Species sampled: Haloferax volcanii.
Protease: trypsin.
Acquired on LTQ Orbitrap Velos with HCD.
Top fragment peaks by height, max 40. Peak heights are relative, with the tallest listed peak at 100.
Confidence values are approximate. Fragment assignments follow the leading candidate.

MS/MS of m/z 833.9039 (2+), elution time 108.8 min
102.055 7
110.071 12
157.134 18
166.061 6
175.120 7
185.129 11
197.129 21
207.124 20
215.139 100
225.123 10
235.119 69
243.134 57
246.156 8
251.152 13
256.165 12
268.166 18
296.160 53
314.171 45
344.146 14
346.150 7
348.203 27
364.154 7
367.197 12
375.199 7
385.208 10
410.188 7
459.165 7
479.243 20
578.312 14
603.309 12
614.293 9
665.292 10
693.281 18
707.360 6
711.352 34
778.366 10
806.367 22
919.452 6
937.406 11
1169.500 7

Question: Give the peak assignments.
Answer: 364.154 y3 +MVD, 614.293 y5 +HL, 711.352 y6 +P, 243.134 b2 +EL, 314.171 b3 +A, 385.208 b4 +A, 225.123 b2-18, 296.160 b3-18, 367.197 b4-18, 102.055 a1, 215.139 a2, 157.134 internal LA-28, 185.129 internal LA, 207.124 internal PH-28, 235.119 internal PH, 251.152 internal HL, 256.165 internal LAA, 344.146 internal IDD, 348.203 internal PHL, 479.243 internal PHLM, 578.312 internal PHLMV, 110.071 H immonium

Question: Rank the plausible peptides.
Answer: ELAAIDDVEPHLMVD (99%)

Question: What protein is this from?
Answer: Translation initiation factor eIF-2B (FQA18_04565, A0A6C0UW22), residues 162 to 176 (shared; other genes: 1).

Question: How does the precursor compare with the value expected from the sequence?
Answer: The error is +0.8 ppm relative to the theoretical m/z of 833.9033.

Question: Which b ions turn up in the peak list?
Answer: b2, b3 and b4.

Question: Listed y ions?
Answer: y3, y5 and y6.